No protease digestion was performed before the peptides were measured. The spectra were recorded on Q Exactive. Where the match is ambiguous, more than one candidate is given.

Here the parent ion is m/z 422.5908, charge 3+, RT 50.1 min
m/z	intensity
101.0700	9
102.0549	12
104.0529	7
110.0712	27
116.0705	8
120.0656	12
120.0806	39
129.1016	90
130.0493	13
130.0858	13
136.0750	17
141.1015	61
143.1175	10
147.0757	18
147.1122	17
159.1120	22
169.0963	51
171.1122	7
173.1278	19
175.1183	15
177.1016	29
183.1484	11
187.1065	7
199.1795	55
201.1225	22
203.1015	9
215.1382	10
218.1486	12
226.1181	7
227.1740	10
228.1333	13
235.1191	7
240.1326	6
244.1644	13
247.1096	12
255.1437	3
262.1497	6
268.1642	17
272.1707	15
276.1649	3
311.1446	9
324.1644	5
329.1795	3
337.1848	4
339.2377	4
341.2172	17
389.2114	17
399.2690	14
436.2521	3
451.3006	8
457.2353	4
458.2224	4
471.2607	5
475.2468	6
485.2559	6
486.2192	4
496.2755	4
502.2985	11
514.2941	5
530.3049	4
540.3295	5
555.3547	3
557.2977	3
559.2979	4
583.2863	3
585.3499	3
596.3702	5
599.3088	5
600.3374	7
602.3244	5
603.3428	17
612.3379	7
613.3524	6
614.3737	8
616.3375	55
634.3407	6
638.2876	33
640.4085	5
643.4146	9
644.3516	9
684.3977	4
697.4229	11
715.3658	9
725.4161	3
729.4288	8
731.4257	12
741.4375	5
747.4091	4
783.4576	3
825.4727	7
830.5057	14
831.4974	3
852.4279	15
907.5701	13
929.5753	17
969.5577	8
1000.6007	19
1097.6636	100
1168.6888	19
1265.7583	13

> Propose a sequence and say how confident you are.
PAPAVVKKQEAK (very high)

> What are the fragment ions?
immonium Q 101.0700
immonium E 102.0549
y1-H2O 129.1016
y1-NH3 130.0858
a2 141.1015
y1 147.1122
b2 169.0963
y2-NH3 201.1225
y2 218.1486
int APA 240.1326
int PAV 268.1642
y3-H2O 329.1795
b4 337.1848
b5 436.2521
y4-H2O 457.2353
y4-NH3 458.2224
y4 475.2468
int KKQE 514.2941
y10-H2O++ 540.3295
y5 603.3428
y7 830.5057
y8 929.5753
y9 1000.6007
y10 1097.6636
y11 1168.6888
prec 1265.7583

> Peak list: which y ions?
y1, y2, y4, y5, y7, y8, y9, y10 and y11.

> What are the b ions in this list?
b2, b4 and b5.

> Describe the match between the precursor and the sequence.
Theoretical m/z = 422.5907, thus error = +0.2 ppm.